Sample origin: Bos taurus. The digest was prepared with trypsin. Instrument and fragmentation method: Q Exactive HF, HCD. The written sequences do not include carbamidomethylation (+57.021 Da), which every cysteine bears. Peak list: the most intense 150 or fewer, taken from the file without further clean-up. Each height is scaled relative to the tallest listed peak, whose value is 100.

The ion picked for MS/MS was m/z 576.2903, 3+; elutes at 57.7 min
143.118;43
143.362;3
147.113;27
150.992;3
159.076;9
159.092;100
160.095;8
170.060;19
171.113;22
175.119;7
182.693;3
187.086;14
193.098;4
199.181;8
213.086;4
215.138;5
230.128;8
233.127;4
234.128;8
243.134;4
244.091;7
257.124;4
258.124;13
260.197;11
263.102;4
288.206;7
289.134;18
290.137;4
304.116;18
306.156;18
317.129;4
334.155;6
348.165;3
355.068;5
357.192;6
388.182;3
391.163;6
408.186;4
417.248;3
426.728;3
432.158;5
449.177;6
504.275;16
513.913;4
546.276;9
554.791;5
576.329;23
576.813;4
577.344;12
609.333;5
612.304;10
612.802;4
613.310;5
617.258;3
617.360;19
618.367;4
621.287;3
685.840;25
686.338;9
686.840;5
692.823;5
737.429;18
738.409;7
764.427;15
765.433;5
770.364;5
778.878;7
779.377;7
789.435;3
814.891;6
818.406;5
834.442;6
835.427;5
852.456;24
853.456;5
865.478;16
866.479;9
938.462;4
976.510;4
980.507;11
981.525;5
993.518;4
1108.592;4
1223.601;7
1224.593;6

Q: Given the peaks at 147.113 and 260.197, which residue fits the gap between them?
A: Spacing 113.084 -> leucine or isoleucine (L/I), residue mass 113.084.

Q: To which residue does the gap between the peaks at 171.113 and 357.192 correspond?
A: The gap comes to 186.079. The residue that fits is tryptophan (W), residue mass 186.079.

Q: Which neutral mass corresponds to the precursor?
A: The calculation (m/z − 1.00728) × 3 returns 1725.849 Da.

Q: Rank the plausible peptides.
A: VAWFDQQN[Deamidated]GRTYLK (highly likely, 95%)

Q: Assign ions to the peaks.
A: y1 +K at 147.113; y2 +L at 260.197; y6 at 737.429; y7 +N[Deamidated] at 852.456; y7^2+ at 426.728; y8 +Q at 980.507; y9^2+ +Q at 554.791; y10 +D at 1223.601; y10^2+ at 612.304; y11^2+ +F at 685.840; y12^2+ +W at 778.878; b2 +VA at 171.113; b3 +W at 357.192; y7-H2O at 834.442; y7-NH3 at 835.427; y9-NH3^2+ at 546.276; y12-NH3^2+ at 770.364; a2 at 143.118; int. AW-CO at 230.128; int. DQ at 244.091; int. QQ at 257.124; int. AW at 258.124; int. FD at 263.102; int. WF at 334.155; int. FDQ at 391.163; immonium W at 159.092; immonium W iso1 at 160.095; y10^2+ iso1 at 612.802; y11^2+ iso1 at 686.338; y11^2+ iso2 at 686.840; y12^2+ iso1 at 779.377; y7 iso1 at 853.456

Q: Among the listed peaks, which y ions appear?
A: y1, y2, y6, y7, y8, y9, y10, y11 and y12.